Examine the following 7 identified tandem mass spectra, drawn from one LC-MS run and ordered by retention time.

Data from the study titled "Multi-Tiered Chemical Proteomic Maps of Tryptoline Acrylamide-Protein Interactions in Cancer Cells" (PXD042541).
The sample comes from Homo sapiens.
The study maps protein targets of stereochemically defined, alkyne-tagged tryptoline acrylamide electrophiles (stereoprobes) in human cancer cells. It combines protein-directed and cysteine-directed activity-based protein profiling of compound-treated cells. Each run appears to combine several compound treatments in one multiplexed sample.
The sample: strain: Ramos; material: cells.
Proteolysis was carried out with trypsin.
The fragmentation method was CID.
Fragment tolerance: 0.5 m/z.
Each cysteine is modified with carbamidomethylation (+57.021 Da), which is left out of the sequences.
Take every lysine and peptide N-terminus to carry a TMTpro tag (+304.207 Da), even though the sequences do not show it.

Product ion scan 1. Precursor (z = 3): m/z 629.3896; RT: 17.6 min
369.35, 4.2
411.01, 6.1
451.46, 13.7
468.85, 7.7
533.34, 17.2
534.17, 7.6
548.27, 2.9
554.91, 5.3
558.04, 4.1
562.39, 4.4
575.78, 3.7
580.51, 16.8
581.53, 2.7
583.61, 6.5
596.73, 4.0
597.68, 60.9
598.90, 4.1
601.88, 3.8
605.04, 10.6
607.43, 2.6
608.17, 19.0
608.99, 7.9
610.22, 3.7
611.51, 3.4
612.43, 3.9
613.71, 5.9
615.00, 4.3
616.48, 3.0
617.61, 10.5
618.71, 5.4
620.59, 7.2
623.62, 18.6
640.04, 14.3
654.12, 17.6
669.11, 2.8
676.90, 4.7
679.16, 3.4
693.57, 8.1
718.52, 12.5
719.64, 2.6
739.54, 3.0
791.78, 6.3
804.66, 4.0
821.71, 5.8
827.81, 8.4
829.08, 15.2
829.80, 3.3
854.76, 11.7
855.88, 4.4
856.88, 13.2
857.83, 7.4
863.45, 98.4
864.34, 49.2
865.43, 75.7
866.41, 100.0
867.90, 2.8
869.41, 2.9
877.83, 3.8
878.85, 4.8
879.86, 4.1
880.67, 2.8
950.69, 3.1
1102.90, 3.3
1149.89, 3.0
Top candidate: KAQEQIEK
Match probability: 0.99
Matched intensity: 23%
Peak assignments: 597.68: b5 2+ | 623.62: precursor-H2O 3+ | 654.12: b6 2+ | 533.34: b4 2+ | 580.51: y2 | 451.46: y1 | 718.52: b7 2+ | 693.57: y3 | 821.71: y4 | 950.69: y5 | 1149.89: y7 | 581.53: y2 M+1

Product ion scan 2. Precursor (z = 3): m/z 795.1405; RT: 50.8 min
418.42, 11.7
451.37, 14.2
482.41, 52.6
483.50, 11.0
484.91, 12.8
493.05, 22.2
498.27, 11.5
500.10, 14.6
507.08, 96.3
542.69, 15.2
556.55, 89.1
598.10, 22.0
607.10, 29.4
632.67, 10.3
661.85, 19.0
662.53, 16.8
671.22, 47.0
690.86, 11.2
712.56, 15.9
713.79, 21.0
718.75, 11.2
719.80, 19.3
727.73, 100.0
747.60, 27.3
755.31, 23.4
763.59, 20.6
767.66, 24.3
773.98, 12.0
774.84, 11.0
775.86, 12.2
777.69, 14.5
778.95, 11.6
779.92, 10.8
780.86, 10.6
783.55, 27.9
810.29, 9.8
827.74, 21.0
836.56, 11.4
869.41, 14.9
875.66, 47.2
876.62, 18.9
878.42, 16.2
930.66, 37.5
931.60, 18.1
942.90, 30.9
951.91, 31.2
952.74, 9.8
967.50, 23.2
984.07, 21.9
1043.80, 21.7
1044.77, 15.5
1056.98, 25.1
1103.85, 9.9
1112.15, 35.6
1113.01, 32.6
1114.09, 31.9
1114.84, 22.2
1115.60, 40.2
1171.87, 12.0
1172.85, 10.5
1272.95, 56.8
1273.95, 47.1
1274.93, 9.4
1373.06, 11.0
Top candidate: IASQELGPAVDKDK
Match probability: 0.90
Matched intensity: 9%
Peak assignments: 607.10: y5 2+ | 967.50: b13 2+ | 719.80: y8 2+ | 500.10: y3 2+ | 451.37: y1 | 775.86: y9 2+ | 418.42: b1 | 690.86: y7 2+ | 632.67: y12 3+

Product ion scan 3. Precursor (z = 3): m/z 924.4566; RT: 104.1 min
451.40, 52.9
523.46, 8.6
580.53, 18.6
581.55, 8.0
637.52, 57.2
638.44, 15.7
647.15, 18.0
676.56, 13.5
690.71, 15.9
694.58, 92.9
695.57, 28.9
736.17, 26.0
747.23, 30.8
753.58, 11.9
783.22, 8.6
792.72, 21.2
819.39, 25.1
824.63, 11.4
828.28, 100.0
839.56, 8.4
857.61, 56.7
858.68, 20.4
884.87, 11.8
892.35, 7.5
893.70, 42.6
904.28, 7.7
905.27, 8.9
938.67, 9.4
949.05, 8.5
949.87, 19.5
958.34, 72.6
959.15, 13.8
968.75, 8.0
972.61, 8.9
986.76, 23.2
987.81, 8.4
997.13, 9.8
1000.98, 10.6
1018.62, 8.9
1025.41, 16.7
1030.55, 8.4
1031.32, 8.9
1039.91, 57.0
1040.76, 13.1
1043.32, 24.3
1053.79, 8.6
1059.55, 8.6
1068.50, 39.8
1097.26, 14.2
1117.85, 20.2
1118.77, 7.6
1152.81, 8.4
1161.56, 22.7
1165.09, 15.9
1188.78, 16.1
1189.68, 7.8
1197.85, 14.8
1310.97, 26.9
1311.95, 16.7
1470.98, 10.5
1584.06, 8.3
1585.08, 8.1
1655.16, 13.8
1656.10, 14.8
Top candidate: AFTEANDGSLCLAMEYGGEK
Match probability: 0.99
Matched intensity: 67%
Peak assignments: 828.28: b13 2+ | 694.58: y4 | 958.34: b15 2+ | 637.52: y3 | 1039.91: b16 2+ | 857.61: y5 | 451.40: y1 | 893.70: b14 2+ | 695.57: y4 M+1 | 736.17: b11 2+ | 986.76: y6 | 792.72: b12 2+ | 858.68: y5 M+1 | 1117.85: y7 | 580.53: y2 | 647.15: b10-H2O 2+ | 1188.78: y8 | 638.44: y3 M+1 | 1197.85: b9 | 676.56: y4-H2O | 753.58: b4 | 824.63: b5 | 1470.98: b11 | 938.67: b6 | 1053.79: b7 | 523.46: b2 | 949.05: b15-H2O 2+ | 987.81: y6 M+1 | 839.56: y5-H2O | 1584.06: b12 | 1585.08: b12 M+1 | 968.75: y6-H2O | 581.55: y2 M+1 | 1118.77: y7 M+1

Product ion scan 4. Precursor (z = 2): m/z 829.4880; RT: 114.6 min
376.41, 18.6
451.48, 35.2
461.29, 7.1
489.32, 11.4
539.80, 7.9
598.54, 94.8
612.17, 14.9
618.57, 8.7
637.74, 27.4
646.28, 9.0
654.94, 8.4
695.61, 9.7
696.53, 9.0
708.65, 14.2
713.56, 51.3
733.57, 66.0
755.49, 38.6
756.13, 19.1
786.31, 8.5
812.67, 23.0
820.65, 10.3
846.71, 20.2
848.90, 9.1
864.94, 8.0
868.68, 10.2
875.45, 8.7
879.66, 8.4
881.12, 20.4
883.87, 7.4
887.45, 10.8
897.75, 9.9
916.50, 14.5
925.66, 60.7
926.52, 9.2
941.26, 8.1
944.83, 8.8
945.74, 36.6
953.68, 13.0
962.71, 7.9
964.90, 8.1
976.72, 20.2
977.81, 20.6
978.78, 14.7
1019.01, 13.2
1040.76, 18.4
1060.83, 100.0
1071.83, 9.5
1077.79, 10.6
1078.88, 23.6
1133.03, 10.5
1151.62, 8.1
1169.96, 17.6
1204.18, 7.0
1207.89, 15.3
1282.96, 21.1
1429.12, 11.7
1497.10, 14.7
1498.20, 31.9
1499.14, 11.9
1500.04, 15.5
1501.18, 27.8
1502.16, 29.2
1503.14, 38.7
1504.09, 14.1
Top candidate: ALEDLVDFK
Match probability: 0.99
Matched intensity: 47%
Peak assignments: 1060.83: b7 | 598.54: y2 | 733.57: b4 | 925.66: y5 | 713.56: y3 | 945.74: b6 | 451.48: y1 | 812.67: y4 | 1282.96: y8 | 846.71: b5 | 376.41: b1 | 1040.76: y6 | 1207.89: b8 | 820.65: precursor-H2O 2+ | 695.61: y3-H2O | 926.52: y5 M+1 | 618.57: b3

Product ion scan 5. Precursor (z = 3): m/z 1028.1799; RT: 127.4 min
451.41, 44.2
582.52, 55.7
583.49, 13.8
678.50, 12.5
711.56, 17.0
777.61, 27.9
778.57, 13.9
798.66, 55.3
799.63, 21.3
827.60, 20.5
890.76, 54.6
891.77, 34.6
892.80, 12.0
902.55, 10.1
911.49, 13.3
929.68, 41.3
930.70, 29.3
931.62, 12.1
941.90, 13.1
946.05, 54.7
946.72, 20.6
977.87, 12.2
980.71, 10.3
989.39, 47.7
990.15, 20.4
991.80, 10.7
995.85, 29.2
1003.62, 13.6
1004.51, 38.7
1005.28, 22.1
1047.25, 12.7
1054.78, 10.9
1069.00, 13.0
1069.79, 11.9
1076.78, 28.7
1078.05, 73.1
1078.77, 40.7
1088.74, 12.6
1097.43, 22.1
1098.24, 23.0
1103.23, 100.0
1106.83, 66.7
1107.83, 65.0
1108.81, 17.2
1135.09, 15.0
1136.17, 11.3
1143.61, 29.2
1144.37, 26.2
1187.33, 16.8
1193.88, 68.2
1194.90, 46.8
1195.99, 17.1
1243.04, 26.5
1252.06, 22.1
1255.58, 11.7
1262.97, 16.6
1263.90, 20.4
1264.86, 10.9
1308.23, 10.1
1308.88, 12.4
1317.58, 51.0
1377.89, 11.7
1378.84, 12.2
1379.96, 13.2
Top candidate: ASSQVLSESPSQDSLDAFMSEMK
Match probability: 0.99
Matched intensity: 43%
Peak assignments: 1193.88: b9 | 1106.83: b8 | 582.52: y2 | 798.66: y4 | 890.76: b6 | 989.39: y15 2+ | 1194.90: b9 M+1 | 451.41: y1 | 929.68: y5 | 891.77: b6 M+1 | 930.70: y5 M+1 | 1076.78: y6 | 777.61: b5 | 1097.43: y17 2+ | 799.63: y4 M+1 | 711.56: y3 | 778.57: b5 M+1 | 583.49: y2 M+1 | 678.50: b4 | 977.87: b7 | 1378.84: b11 M+1 | 1377.89: b11

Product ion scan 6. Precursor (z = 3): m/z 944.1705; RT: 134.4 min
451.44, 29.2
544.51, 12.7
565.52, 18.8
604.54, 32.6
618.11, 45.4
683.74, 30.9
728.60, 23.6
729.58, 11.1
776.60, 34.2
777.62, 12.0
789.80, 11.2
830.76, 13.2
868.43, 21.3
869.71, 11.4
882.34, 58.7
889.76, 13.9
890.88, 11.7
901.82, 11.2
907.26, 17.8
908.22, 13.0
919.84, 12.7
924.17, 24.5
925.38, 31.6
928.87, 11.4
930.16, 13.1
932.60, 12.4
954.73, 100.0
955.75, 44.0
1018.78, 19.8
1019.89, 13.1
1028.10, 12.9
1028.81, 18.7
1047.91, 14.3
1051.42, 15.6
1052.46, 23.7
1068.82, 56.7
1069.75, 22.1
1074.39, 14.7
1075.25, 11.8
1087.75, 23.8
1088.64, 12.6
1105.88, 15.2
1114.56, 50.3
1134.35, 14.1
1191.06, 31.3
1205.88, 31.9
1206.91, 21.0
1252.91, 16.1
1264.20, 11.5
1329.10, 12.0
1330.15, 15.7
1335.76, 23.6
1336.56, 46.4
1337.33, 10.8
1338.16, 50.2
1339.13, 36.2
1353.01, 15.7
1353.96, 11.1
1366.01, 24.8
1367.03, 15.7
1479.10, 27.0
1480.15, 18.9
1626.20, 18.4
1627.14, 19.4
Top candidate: ALDGDLESFILFHNPEYNK
Match probability: 0.99
Matched intensity: 67%
Peak assignments: 954.73: y5 | 882.34: b13 2+ | 1068.82: y6 | 1114.56: y16 2+ | 618.11: b9-H2O 2+ | 955.75: y5 M+1 | 776.60: b5 | 604.54: b3 | 1205.88: y7 | 1191.06: b18 2+ | 683.74: b10 2+ | 451.44: y1 | 1479.10: b11 | 1366.01: b10 | 1087.75: b8-H2O | 1052.46: b16 2+ | 728.60: y3 | 1335.76: y8-NH3 | 1069.75: y6 M+1 | 1206.91: y7 M+1 | 1018.78: b7 | 1627.14: b12 M+1 | 1480.15: b11 M+1 | 565.52: y2 | 1626.20: b12 | 907.26: y12 2+ | 1252.91: b9 | 1353.01: y8 | 1367.03: b10 M+1 | 889.76: b6 | 930.16: b14-H2O 2+ | 1019.89: b7 M+1 | 1028.10: y14 2+ | 1088.64: b8-H2O M+1 | 777.62: b5 M+1 | 1353.96: y8 M+1 | 729.58: y3 M+1

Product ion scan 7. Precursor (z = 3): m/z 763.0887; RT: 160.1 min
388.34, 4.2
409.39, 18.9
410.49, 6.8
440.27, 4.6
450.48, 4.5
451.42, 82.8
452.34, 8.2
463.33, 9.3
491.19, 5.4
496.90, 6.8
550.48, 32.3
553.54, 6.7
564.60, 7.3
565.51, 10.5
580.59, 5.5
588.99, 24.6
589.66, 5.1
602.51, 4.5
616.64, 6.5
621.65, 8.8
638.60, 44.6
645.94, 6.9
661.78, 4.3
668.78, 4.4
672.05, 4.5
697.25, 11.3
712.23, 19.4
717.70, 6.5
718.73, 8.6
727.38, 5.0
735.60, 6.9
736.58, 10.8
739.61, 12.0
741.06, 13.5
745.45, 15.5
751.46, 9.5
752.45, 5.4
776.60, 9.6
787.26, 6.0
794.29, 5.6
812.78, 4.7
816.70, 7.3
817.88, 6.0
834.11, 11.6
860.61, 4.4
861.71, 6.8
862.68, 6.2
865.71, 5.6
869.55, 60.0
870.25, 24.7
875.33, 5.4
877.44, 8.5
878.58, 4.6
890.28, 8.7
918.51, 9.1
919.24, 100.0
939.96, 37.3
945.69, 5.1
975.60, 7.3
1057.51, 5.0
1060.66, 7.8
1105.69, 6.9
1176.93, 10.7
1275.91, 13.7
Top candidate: TNPDM(+15.99)LLAVFEDAVK
Match probability: 0.99
Matched intensity: 56%
Peak assignments: 919.24: b14 2+ | 451.42: y1 | 869.55: b13 2+ | 638.60: b9 2+ | 550.48: y2 | 588.99: b8 2+ | 712.23: b10 2+ | 1275.91: b9 | 834.11: b12 2+ | 736.58: y4 | 1176.93: b8 | 776.60: b11 2+ | 621.65: y3 | 718.73: y4-H2O | 452.34: y1 M+1 | 975.60: b6-NH3 | 1105.69: b7 | 553.54: b7 2+ | 865.71: y5